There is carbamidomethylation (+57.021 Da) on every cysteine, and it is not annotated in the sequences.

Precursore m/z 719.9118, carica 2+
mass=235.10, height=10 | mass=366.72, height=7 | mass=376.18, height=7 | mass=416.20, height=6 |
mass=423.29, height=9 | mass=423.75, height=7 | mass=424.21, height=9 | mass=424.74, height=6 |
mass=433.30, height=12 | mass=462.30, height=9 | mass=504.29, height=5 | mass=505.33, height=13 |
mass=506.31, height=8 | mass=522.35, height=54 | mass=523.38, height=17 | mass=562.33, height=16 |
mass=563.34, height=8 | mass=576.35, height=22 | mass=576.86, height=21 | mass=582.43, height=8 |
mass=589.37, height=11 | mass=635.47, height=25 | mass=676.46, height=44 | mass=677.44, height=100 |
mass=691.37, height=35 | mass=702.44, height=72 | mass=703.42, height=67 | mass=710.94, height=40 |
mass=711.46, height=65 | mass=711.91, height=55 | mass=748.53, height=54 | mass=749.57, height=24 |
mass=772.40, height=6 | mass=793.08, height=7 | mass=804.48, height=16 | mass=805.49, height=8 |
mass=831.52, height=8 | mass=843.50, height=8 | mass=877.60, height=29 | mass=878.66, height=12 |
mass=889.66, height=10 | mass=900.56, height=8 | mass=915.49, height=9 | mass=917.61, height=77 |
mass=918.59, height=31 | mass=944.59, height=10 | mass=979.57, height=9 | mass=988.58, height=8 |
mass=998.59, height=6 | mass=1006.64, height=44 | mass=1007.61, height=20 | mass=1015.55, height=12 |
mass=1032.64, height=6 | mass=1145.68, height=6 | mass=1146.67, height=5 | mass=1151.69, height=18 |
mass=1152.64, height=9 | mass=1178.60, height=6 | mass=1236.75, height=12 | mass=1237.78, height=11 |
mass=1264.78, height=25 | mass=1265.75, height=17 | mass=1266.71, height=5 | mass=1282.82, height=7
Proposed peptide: LYREEILPHIR
Est. probability: 0.99
Alternative assignments: nothing close
PTMs: none
Molecular formula: C66H107N19O17
Calculated mass: 1437.8092 Da
Bonds covered: 7 of 10
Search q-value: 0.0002
Protein: Ketol-acid reductoisomerase (NADP(+)) (ilvC, A0A1E7YUT8)
Species: Acidithiobacillus caldus
Stretches of unproven order: L1-R3, P8-H9
Annotation: 416.20 = b3-NH3 | 433.30 = b3 | 505.33 = y4-NH3 | 522.35 = y4 | 523.38 = y4 13C | 562.33 = b4 | 563.34 = b4 13C | 576.35 = b9²⁺ | 635.47 = y5 | 691.37 = b5 | 710.94 = p-H2O²⁺ | 748.53 = y6 | 749.57 = y6 13C | 804.48 = b6 | 805.49 = b6 13C | 877.60 = y7 | 878.66 = y7 13C | 900.56 = b7-NH3 | 917.61 = b7 | 918.59 = b7 13C | 988.58 = y8-H2O | 1006.64 = y8 | 1007.61 = y8 13C | 1145.68 = y9-NH3 | 1146.67 = y9-NH3 13C | 1151.69 = b9 | 1152.64 = b9 13C | 1236.75 = a10 | 1264.78 = b10 | 1265.75 = b10 13C

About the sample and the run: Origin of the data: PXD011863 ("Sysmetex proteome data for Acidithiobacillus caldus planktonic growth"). Source organism: Acidithiobacillus caldus. Sample conditions: material: planktonic cells. Proteins were proteolysed with trypsin. The mass spectrometer was LTQ Orbitrap Elite. Low-resolution MS/MS; allow 0.5 m/z on fragment masses.